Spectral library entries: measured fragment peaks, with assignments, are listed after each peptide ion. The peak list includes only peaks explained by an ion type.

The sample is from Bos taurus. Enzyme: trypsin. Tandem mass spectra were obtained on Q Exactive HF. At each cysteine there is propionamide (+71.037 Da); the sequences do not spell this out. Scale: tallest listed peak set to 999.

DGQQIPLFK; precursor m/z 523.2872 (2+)
84.045 183 immonium Q-NH3
84.081 254 immonium K-NH3
86.097 886 immonium L/I
88.040 375 a1+
101.071 398 immonium Q
120.081 319 immonium F
129.102 317 y1-H2O+
130.086 267 y1-NH3+
145.061 90 a2+
147.113 631 y1+
173.055 235 b2+
283.103 159 b3-H2O+
294.180 381 y2+
301.114 212 b3+
358.213 98 internal PLF
429.173 132 b4+
504.318 999 y4+
617.402 215 y5+
745.460 110 y6+
Confidence in the match: very high

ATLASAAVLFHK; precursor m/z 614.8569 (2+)
86.097 999 immonium L/I
110.072 166 immonium H
120.081 180 immonium F
129.102 209 y1-H2O+
130.086 64 y1-NH3+
145.097 71 a2+
147.113 174 y1+
157.134 65 internal LA-CO
173.092 130 b2+
185.130 72 internal LA
215.140 91 internal TL
268.165 337 b3-H2O+
284.172 125 y2+
286.177 110 b3+
301.152 66 internal ASAA
431.244 99 y3+
544.325 93 y4+
643.394 81 y5+
714.430 103 y6+
943.538 209 y9+
Confidence in the match: very high